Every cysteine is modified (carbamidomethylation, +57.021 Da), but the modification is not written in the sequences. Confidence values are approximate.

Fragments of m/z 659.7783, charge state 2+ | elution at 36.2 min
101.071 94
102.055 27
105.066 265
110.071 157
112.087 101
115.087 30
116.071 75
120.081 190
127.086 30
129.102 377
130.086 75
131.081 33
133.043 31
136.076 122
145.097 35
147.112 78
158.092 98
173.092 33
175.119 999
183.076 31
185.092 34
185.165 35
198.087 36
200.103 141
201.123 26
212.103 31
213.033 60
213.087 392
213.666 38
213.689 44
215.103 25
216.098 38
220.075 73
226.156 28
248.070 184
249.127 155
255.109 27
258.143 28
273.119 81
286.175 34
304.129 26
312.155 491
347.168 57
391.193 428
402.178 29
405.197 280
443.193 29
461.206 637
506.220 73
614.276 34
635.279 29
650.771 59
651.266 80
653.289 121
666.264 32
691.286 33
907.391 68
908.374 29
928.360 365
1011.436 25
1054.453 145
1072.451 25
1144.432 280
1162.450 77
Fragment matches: y1 +R 175.119; y3 +TD 391.193; y4 +D 506.220; y5 +F 653.289; y6^2 +R 405.197; b2 +SC 248.070; b5 +FDR 666.264; b7 +FD 928.360; b9 +TD 1144.432; y1-NH3 158.092; y2-NH3 273.119; y5-H2O 635.279; y7-NH3 907.391; y8-NH3 1054.453; a2 220.075; precursor-H2O^2 650.771; precursor-NH3^2 651.266; immonium R-NH3 112.087; immonium F 120.081; immonium C(cam) 133.043
Best candidate: SCFDRFDTDR
Conf.: secure, 99%
PTMs: only the fixed ones
Chemical formula: C54H79N17O20S
Monoisotopic mass: 1317.5408 Da
Mass error: +0.9 ppm
Residues whose order the peaks leave open: S1-C2, F3-D4, T8-D9

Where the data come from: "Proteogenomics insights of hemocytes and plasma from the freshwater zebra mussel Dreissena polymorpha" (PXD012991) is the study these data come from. The sample analysed here came from Dreissena polymorpha. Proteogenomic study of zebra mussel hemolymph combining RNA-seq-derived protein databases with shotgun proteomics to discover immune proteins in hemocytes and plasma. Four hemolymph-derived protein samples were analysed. The enzyme used for digestion was trypsin. Run on Q Exactive.